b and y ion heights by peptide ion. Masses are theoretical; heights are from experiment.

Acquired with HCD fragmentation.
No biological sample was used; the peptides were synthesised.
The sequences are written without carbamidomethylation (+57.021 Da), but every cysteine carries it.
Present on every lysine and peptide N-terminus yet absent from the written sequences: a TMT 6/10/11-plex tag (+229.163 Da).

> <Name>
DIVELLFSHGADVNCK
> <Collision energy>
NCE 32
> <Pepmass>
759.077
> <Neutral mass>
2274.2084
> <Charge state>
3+
376.276   29 y1,
536.306   14 y2,
557.350   7 b3,
565.285   57 y8 2+,
608.801   29 y9 2+,
642.363   14 b9 2+,
650.349   43 y3,
670.874   36 b10 2+,
682.335   7 y10 2+,
686.392   36 b4,
706.393   21 b11 2+,
749.418   29 y4,
763.906   57 b12 2+,
795.419   7 y12 2+,
799.476   50 b5,
813.440   14 b13 2+,
864.445   36 y5,
870.462   7 b14 2+,
912.560   50 b6,
935.482   29 y6,
992.503   100 y7,
1129.562   14 y8,
1146.661   36 b8,
1216.594   14 y9

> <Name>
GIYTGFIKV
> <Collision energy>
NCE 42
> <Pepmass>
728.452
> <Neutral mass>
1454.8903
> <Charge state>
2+
287.192   100 b1,
400.276   77 b2,
475.344   51 y2,
563.339   40 b3,
588.428   20 y3,
664.387   23 b4,
669.913   5 b8 2+,
721.408   37 b5,
735.497   7 y4,
792.518   19 y5,
868.477   39 b6,
893.566   13 y6,
981.561   13 b7,
1056.629   9 y7,
1169.713   2 y8

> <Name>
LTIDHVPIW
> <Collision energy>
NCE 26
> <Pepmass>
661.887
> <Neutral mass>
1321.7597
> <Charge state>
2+
205.097   4 y1,
318.181   5 y2,
405.240   26 b5 2+,
415.234   82 y3,
444.302   1 b2,
454.774   28 b6 2+,
503.300   12 b7 2+,
514.302   4 y4,
557.386   2 b3,
559.842   28 b8 2+,
672.413   19 b4,
809.472   43 b5,
908.540   100 b6

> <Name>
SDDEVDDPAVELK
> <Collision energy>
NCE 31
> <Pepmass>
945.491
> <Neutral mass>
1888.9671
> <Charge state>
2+
317.202   3 b1,
376.276   18 y1,
432.229   12 b2,
489.360   17 y2,
547.256   27 b3,
618.402   15 y3,
676.299   11 b4,
717.471   5 y4,
775.367   9 b5,
788.508   2 y5,
885.561   100 y6,
890.394   33 b6,
1000.588   23 y7,
1005.421   98 b7,
1115.615   8 y8,
1173.511   7 b9,
1214.683   5 y9,
1272.579   6 b10,
1343.726   12 y10,
1401.622   8 b11,
1458.753   5 y11,
1514.706   4 b12,
1573.779   2 y12

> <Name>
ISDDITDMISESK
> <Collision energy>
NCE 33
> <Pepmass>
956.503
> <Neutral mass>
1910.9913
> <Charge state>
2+
343.254   65 b1,
376.276   35 y1,
430.286   16 b2,
463.308   64 y2,
545.313   69 b3,
592.350   18 y3,
660.340   100 b4,
679.382   58 y4,
773.424   25 b5,
792.466   18 y5,
874.472   12 b6,
923.507   61 y6,
989.499   71 b7,
1038.534   14 y7,
1120.539   21 b8,
1139.582   22 y8,
1233.623   16 b9,
1252.666   22 y9,
1320.655   5 b10,
1367.693   18 y10,
1449.698   8 b11,
1482.719   4 y11,
1536.730   3 b12,
1569.752   15 y12

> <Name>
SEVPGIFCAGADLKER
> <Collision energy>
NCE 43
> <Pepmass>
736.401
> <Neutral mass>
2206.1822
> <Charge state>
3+
175.119   31 y1,
304.162   4 y2,
317.202   21 b1,
331.213   2 y3 2+,
387.755   28 y4 2+,
446.245   100 b2,
480.787   1 y6 2+,
509.298   2 y7 2+,
544.817   2 y8 2+,
545.313   59 b3,
624.832   3 y9 2+,
642.366   4 b4,
661.419   2 y3,
698.366   5 y10 2+,
699.387   43 b5,
774.503   14 y4,
783.419   1 y12 2+,
812.472   14 b6,
831.945   7 y13 2+,
959.540   3 b7,
960.568   3 y6,
1017.589   7 y7,
1088.626   6 y8,
1248.657   4 y9,
1395.725   3 y10,
1508.809   1 y11

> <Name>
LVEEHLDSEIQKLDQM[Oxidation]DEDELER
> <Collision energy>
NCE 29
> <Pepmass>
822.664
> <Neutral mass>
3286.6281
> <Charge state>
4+
175.119   15 y1,
343.254   12 b1,
417.246   8 y3,
419.237   100 b5 2+,
442.323   9 b2,
475.779   21 b6 2+,
533.293   63 b7 2+,
546.288   19 y4,
571.365   31 b3,
576.809   15 b8 2+,
627.356   23 b12 3+,
641.330   34 b9 2+,
661.315   7 y5,
665.051   7 b13 3+,
697.872   11 b10 2+,
700.408   92 b4,
703.393   20 b14 3+,
746.079   5 b15 3+,
761.901   6 b11 2+,
790.358   12 y6,
795.091   3 b16 3+,
833.433   5 b17 3+,
837.467   21 b5,
863.416   3 y19 3+,
883.427   8 y12 2+,
905.385   9 y7,
906.431   4 y20 3+,
914.790   3 b19 3+,
940.530   7 b12 2+,
947.457   12 y13 2+,
995.499   4 b21 3+,
997.072   3 b13 2+,
1003.999   11 y14 2+,
1052.420   3 y8,
1054.586   6 b14 2+,
1065.578   3 b7,
1068.520   7 y15 2+,
1112.036   16 y16 2+,
1118.615   3 b15 2+,
1169.550   30 y17 2+,
1180.479   10 y9,
1226.092   13 y18 2+,
1281.652   3 b9,
1295.506   6 y10,
1408.590   3 y11

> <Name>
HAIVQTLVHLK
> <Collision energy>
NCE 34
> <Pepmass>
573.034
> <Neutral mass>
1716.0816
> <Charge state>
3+
276.179   5 b3 2+,
313.713   88 y3 2+,
325.713   8 b4 2+,
363.247   20 y4 2+,
367.229   10 b1,
376.276   71 y1,
389.742   38 b5 2+,
419.789   7 y5 2+,
438.266   14 b2,
440.266   57 b6 2+,
470.313   5 y6 2+,
489.360   88 y2,
496.808   14 b7 2+,
534.342   2 y7 2+,
546.342   8 b8 2+,
551.350   30 b3,
583.877   3 y8 2+,
614.872   26 b9 2+,
626.419   100 y3,
640.419   2 y9 2+,
650.419   28 b4,
671.414   9 b10 2+,
675.937   5 y10 2+,
725.487   36 y4,
778.477   13 b5,
838.571   8 y5,
879.525   15 b6,
939.619   7 y6,
992.609   16 b7,
1067.677   1 y7,
1091.677   24 b8

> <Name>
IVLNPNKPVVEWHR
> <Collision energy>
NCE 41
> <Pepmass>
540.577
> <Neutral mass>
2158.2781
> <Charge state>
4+
175.119   34 y1,
312.178   8 y2,
343.254   65 b1,
442.323   100 b2,
461.748   2 y7 2+,
498.257   23 y3,
555.407   62 b3,
619.405   12 b7 2+,
627.300   16 y4,
640.377   16 y8 2+,
669.450   43 b4,
697.399   8 y9 2+,
726.368   34 y5,
745.925   13 y10 2+,
825.437   14 y6,
922.489   51 y7

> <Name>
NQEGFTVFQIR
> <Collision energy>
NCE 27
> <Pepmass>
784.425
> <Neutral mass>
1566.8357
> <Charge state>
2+
175.119   100 y1,
288.203   15 y2,
344.213   64 b1,
416.262   11 y3,
472.272   46 b2,
563.330   16 y4,
601.314   92 b3,
658.336   10 b4,
805.404   36 b5,
906.452   46 b6,
910.515   10 y7,
967.536   91 y8,
1005.520   90 b7,
1096.579   27 y9,
1152.589   42 b8,
1224.637   31 y10,
1280.647   42 b9,
1393.731   32 b10

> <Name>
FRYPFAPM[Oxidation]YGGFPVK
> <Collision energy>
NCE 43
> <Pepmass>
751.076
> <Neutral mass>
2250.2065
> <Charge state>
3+
267.173   14 b2 2+,
286.702   10 y3 2+,
348.705   4 b3 2+,
376.276   100 y1,
377.239   6 b1,
397.232   7 b4 2+,
470.766   13 b5 2+,
475.344   29 y2,
506.284   14 b6 2+,
533.340   13 b2,
554.811   20 b7 2+,
572.397   86 y3,
628.328   3 b8 2+,
696.403   3 b3,
719.465   6 y4,
776.487   6 y5,
793.456   1 b4,
833.508   9 y6,
940.524   6 b5,
996.572   6 y7,
1011.561   9 b6

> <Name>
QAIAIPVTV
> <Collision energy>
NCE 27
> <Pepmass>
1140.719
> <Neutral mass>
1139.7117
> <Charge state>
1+
358.229   3 b1,
415.255   3 y4,
429.266   5 b2,
542.350   13 b3,
613.387   37 b4,
726.471   100 b5,
922.592   6 b7,
1023.640   3 b8